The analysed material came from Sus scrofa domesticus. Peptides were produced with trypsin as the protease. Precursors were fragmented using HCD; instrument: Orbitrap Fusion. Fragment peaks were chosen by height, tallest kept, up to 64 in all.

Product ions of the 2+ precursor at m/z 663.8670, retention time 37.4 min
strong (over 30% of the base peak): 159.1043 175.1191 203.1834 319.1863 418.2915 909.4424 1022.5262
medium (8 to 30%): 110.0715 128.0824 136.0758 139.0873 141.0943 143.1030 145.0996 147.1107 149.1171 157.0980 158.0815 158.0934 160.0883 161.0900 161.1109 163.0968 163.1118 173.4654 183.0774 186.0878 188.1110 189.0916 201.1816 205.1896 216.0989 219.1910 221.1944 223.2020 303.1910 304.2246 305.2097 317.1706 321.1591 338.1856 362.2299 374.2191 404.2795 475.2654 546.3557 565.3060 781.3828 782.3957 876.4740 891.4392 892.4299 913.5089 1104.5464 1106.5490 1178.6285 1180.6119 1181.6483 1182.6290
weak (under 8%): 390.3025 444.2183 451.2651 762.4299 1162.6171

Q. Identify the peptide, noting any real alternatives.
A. [iTRAQ8plex]-LQSENLYR (0.99)

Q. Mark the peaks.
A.
175.1191 → y1
338.1856 → y2
451.2651 → y3
565.3060 → y4
781.3828 → y6
909.4424 → y7
546.3557 → b2
762.4299 → b4
876.4740 → b5
158.0934 → y1-NH3
321.1591 → y2-NH3
891.4392 → y7-H2O
390.3025 → a1
136.0758 → imm. Y